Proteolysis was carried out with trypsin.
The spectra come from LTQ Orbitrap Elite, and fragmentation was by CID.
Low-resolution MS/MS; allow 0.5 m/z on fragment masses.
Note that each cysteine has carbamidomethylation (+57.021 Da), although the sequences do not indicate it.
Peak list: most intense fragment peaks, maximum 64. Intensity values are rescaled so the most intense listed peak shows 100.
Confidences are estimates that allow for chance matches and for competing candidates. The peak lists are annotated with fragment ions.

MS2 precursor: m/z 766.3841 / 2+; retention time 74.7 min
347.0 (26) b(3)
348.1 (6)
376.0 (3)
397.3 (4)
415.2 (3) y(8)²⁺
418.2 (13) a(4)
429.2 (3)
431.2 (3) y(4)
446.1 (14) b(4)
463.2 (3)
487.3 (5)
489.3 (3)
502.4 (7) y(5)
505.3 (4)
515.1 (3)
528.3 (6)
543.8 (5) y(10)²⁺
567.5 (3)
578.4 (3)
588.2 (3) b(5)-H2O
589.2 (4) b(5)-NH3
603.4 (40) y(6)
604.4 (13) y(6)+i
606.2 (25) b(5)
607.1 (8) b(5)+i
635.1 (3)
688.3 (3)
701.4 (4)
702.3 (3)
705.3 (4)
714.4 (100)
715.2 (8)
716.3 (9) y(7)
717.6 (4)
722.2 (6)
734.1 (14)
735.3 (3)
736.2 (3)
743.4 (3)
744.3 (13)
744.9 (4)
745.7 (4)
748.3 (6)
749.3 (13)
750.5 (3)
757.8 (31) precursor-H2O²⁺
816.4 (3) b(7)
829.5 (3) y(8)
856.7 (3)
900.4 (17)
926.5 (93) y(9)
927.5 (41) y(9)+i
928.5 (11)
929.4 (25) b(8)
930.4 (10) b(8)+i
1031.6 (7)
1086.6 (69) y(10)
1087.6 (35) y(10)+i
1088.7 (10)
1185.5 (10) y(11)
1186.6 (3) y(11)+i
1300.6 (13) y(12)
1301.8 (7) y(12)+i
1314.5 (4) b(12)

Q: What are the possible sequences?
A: CADVCPLITANVAK
Confidence: firm

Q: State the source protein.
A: Protein SCO1/2 (HNR31_002670, A0A7W0C0N2), residues 63 to 76.

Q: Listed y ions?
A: y4, y5, y6, y7, y8, y9, y10, y11 and y12.